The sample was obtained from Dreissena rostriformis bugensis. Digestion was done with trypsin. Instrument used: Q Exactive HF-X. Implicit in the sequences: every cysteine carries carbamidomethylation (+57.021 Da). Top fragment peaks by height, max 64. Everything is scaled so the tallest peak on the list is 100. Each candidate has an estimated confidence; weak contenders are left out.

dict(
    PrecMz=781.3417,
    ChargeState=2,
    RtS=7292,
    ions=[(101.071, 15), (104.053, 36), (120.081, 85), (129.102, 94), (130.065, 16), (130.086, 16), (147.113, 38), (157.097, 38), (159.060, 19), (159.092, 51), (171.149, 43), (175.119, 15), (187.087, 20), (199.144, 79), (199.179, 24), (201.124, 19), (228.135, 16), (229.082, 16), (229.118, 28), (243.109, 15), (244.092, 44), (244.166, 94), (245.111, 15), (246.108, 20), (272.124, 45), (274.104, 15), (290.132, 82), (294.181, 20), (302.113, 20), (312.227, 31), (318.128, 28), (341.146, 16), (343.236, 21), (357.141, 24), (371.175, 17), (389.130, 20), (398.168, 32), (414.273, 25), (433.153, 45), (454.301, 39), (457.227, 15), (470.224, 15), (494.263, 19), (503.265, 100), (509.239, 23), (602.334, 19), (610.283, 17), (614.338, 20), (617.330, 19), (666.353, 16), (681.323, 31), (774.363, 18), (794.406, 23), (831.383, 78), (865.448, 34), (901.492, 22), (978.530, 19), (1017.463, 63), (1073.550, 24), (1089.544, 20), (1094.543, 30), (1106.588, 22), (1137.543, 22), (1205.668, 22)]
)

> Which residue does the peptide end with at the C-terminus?
Lysine, K.

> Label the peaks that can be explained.
147.113 y1, 244.166 y2, 454.301 y4, 614.338 y5, 774.363 y6, 831.383 y7, 1017.463 y8, 509.239 y8²⁺, 157.097 b1, 272.124 b2, 130.086 y1-NH3, 341.146 b3-H2O, 398.168 b4-H2O, 129.102 a1, 274.104 int. SGE, 371.175 int. CPL, 389.130 int. DSGE, 159.092 imm W

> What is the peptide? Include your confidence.
(+43.01)-LDSGEWGCCPLPK [probable, 85%]; another sequence or form [outside chance, 15%]

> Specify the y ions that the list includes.
y1, y2, y4, y5, y6, y7 and y8.

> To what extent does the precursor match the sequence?
Error -0.8 ppm vs. calculated m/z 781.3423.